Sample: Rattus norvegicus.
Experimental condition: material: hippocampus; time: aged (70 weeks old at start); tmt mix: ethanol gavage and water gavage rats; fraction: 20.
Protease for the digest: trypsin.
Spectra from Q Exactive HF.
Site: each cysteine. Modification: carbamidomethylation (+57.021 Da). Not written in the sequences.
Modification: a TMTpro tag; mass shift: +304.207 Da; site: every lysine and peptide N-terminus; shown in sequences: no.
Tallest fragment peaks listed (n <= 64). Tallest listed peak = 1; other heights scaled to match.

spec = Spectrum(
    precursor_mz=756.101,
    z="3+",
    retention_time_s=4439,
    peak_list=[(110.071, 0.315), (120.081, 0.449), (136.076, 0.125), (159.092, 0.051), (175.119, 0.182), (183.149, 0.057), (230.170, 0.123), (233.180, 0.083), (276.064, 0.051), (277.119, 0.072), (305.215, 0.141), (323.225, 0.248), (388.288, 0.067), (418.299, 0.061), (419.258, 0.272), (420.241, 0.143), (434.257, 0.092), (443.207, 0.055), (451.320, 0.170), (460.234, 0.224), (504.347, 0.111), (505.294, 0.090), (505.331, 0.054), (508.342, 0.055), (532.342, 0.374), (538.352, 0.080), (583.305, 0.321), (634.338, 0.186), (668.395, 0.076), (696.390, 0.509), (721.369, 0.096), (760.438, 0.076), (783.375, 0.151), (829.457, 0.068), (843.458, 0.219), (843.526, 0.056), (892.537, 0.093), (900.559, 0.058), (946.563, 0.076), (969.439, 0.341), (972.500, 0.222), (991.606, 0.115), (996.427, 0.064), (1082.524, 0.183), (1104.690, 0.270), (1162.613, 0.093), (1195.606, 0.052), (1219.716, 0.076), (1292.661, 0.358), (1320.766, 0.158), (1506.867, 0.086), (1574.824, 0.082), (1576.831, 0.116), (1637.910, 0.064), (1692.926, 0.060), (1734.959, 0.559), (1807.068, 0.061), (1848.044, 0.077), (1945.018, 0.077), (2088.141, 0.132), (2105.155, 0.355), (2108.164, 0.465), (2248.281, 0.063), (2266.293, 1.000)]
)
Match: NIPMSVTDIVKPGMR
Assignment confidence: 0.99
Molecular formula: C87[13C]14H174N22[15N]4O27S2
Calculated mass: 2265.2834 Da
Share of listed intensity explained: 38%
From protein: DnaJ (Hsp40) homolog, subfamily B, member 4 (Dnajb4, A0A9K3Y755)
Precursor neutral mass: 2265.281 Da
Explained peaks: 175.119: y1, 305.215: whole tag, 419.258: b1, 443.207: y4-17, 460.234: y4, 504.347: a2, 532.342: b2, 760.438: b4, 829.457: b5-18, 892.537: y5, 991.606: y6, 1104.690: y7, 1162.613: b8, 1219.716: y8, 1320.766: y9, 1506.867: y11, 1637.910: y12, 1734.959: y13, 1807.068: b11, 1848.044: y14, 2266.293: parent